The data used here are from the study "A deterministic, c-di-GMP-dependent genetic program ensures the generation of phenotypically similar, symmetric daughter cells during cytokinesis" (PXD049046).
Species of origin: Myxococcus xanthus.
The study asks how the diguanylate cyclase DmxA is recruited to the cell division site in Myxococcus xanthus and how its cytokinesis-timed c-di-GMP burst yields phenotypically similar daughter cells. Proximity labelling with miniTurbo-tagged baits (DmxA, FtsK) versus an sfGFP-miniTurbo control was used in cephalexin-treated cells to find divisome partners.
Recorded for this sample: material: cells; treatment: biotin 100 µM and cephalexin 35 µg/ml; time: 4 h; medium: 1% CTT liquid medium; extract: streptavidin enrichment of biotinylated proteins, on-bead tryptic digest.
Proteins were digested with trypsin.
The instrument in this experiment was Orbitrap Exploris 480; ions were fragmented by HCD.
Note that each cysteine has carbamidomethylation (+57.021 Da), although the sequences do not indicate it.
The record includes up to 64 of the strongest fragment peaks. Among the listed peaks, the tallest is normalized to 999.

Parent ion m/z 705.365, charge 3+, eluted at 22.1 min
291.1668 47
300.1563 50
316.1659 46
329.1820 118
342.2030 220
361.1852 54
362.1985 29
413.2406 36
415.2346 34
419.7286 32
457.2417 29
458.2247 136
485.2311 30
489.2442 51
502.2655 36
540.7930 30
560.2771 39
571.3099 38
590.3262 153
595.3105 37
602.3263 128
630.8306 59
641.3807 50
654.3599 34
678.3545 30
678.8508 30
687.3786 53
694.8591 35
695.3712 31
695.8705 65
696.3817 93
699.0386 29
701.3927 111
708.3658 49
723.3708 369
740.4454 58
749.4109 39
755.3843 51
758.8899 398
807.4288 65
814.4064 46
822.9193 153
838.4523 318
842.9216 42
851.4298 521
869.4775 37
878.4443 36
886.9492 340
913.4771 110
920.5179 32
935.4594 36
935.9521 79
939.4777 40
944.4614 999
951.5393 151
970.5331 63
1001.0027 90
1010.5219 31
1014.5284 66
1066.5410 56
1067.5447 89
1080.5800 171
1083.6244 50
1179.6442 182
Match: LLDAGQAGQASESLEAIRER
P(correct): 99%
Chemical formula: C87H148N28O33 | Monoisotopic mass: 2113.0764 Da | Matched intensity: 53% | From protein: Polyketide synthase type I (MXAN_4526, Q1D3S9) | Protein positions: 1054-1073 | Measured neutral mass: 2113.073 Da | Residues whose order the peaks leave open: S11-R20
Fragment ions:
- 595.3105: y10^2
- 630.8306: y11^2
- 694.8591: y12^2
- 723.3708: y13^2
- 758.8899: y14^2
- 822.9193: y15^2
- 851.4298: y16^2
- 886.9492: y17^2
- 944.4614: y18^2
- 1001.0027: y19^2
- 342.2030: b3
- 413.2406: b4
- 869.4775: y7-17
- 814.4064: y15-17^2
- 842.9216: y16-17^2
- 935.4594: y18-18^2
- 935.9521: y18-17^2
- 708.3658: b8-18
- 300.1563: int. LDA